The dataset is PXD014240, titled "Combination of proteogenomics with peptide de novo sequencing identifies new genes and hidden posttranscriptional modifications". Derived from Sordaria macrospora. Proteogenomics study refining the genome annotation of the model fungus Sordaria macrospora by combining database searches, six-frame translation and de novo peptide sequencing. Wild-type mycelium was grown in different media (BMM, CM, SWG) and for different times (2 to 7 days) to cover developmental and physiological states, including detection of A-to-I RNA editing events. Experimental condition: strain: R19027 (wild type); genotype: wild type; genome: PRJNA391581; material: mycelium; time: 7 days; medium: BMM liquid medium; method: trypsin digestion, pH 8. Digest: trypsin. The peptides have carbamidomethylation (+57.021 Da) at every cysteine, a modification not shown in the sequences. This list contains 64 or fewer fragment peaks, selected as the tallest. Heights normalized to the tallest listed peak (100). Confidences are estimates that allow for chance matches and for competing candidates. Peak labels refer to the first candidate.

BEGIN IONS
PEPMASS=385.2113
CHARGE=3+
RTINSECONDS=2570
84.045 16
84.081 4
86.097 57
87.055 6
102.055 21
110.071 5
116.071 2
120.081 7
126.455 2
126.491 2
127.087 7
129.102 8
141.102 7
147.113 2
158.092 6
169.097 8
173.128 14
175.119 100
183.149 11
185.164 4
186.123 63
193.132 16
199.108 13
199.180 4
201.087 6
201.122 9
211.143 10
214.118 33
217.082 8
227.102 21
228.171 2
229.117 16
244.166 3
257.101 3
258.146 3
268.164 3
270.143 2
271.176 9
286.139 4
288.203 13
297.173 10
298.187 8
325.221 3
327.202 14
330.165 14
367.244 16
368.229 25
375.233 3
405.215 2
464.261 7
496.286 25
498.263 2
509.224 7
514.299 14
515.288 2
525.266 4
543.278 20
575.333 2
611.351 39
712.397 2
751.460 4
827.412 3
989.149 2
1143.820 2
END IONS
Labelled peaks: y1+ +R = 175.119; y2+ +L = 288.203; y3++ +P = 193.132; y4+ +E = 514.299; y5+ +P = 611.351; y6+ +T = 712.397; b2+ +NV = 214.118; b3+ +L = 327.202; b5+ +DT = 543.278; y1-NH3+ = 158.092; y2-NH3+ = 271.176; y3-H2O+ = 367.244; y3-NH3+ = 368.229; y4-H2O+ = 496.286; y5-H2O++ = 297.173; y7-H2O++ = 405.215; b5-H2O+ = 525.266; a1+ = 87.055; a2+ = 186.123; int PL-CO = 183.149; int TP = 199.108; int LD-CO = 201.122; int PL = 211.143; int DT = 217.082; int PE = 227.102; int LD = 229.117; int LDT = 330.165; imm(E-H2O) = 84.045; imm(L/I) = 86.097; imm(E) = 102.055
Best candidate: NVLDTPEPLR (confidence 0.99)
Elemental formula: C50H84N14O17
Calculated monoisotopic mass: 1152.6139 Da
Share of listed intensity explained: 81%
Bond coverage: 8 of 9
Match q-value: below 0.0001
Protein's organism: Sordaria macrospora